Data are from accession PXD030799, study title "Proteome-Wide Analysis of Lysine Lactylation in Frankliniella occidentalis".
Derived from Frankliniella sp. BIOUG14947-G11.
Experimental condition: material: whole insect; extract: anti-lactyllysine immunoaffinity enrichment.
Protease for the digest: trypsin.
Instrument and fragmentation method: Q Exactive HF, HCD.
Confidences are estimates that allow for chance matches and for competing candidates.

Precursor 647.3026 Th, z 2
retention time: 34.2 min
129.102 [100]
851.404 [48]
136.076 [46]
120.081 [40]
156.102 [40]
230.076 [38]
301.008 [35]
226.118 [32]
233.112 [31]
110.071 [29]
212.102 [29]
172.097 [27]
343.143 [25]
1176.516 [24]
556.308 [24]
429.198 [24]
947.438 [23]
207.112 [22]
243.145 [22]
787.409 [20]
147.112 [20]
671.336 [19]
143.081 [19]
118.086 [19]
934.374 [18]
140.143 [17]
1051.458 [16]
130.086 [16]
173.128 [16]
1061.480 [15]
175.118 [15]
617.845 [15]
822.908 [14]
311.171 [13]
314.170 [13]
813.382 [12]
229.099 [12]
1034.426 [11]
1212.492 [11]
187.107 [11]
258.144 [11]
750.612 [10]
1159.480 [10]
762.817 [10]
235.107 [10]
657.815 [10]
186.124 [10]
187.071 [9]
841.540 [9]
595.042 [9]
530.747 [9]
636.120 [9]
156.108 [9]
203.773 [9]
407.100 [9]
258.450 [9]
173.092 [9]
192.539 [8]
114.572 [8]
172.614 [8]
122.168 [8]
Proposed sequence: KNPK[Lactyl]DYENDV [very weak]
Neutral mass: 1292.591 Da
Peak annotations:
118.086  y1
136.076  imm. Y
226.118  b2-NH3
233.112  y2
243.145  b2
947.438  b7
1034.426  y8-NH3
1051.458  y8
1061.480  b8
1159.480  b9-NH3
1176.516  b9